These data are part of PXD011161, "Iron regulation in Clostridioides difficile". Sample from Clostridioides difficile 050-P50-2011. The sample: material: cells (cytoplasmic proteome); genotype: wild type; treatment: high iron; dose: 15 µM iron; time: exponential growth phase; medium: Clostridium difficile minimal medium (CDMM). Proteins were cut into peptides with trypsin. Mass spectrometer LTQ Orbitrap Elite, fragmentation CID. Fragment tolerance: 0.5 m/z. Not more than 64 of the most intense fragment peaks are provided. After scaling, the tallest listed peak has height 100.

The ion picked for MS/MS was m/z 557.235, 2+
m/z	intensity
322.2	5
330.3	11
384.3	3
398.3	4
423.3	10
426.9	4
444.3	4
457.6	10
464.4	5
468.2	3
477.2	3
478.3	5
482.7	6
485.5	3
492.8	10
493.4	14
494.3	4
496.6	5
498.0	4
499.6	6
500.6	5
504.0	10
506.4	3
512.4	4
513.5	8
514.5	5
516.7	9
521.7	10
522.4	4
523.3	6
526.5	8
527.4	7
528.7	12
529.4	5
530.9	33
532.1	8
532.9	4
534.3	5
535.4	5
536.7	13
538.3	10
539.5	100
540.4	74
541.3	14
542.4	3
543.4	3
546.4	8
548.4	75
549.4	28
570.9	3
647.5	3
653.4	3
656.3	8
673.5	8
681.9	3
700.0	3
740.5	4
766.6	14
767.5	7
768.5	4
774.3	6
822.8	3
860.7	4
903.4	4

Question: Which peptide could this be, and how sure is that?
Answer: EAM(+15.99)NNDTFR (0.99)

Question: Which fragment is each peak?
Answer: 322.2 = y2, 330.3 = b3-H2O, 423.3 = y3, 457.6 = y7^2+, 492.8 = y8^2+, 538.3 = y4, 548.4 = precursor-H2O^2+, 766.6 = y6, 767.5 = y6 13C, 774.3 = b7-H2O

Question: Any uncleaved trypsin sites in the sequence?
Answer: Zero missed sites.

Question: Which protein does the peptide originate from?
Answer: serine-type D-Ala-D-Ala carboxypeptidase (KRQ00_000908, A0A9P3WQH4), residues 179 to 187 (shared; other genes: 4).

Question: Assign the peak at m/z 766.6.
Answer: It is y6 at m/z 766.6: the last 6 residues (NNDTFR), charge 1+.